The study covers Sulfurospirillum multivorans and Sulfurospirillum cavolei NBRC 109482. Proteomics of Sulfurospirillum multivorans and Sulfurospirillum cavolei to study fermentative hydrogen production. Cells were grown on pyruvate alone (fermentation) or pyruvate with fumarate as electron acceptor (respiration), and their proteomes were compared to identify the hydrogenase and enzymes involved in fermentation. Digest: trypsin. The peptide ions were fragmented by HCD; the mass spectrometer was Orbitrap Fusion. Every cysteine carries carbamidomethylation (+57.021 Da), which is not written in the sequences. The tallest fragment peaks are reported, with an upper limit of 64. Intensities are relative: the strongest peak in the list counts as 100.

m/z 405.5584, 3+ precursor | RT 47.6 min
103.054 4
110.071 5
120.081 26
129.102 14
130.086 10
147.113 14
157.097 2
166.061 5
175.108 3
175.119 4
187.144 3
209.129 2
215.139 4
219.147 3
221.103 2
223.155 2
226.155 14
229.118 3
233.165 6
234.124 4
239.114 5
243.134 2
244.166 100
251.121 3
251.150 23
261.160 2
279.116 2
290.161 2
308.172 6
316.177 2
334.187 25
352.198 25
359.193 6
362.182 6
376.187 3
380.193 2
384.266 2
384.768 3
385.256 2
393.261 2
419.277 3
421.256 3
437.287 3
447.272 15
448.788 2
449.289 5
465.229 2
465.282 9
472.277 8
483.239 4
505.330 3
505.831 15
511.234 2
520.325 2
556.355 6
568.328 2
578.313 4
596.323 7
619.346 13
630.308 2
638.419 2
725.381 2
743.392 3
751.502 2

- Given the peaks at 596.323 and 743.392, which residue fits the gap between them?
  gap=147.069; residue=phenylalanine (F); residue mass=147.068

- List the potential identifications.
  IHTIMFIDPK
Posterior probability: 0.99
Other possibilities: none close

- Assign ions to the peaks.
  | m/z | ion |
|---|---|
| 110.07 | H immonium |
| 120.08 | F immonium |
| 129.10 | y1-H2O |
| 130.09 | y1-NH3 |
| 147.11 | y1 |
| 187.14 | internal TI-CO |
| 215.14 | internal TI |
| 221.10 | internal HT-H2O |
| 223.16 | a2 |
| 226.16 | y2-H2O |
| 229.12 | internal ID |
| 233.17 | internal FI-CO |
| 239.11 | internal HT |
| 244.17 | y2 |
| 251.12 | internal MF-CO |
| 251.15 | b2 |
| 261.16 | internal FI |
| 279.12 | internal MF |
| 334.19 | b3-H2O |
| 352.20 | b3 |
| 359.19 | y3 |
| 376.19 | internal FID |
| 437.29 | a4 |
| 447.27 | b4-H2O |
| 465.28 | b4 |
| 472.28 | y4 |
| 483.24 | internal HTIM |
| 568.33 | a5 |
| 578.31 | b5-H2O |
| 596.32 | b5 |
| 619.35 | y5 |
| 725.38 | b6-H2O |
| 743.39 | b6 |

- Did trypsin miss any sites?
  None present.

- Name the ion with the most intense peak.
  The annotation at m/z 244.166 is y2, which stands for the last 2 residues (PK), charge 1+.

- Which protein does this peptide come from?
  histidine kinase (SMUL_0766, A0AA86AJT9, Sulfurospirillum multivorans), residues 1026 to 1035.

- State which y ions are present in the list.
  y1, y2, y3, y4 and y5.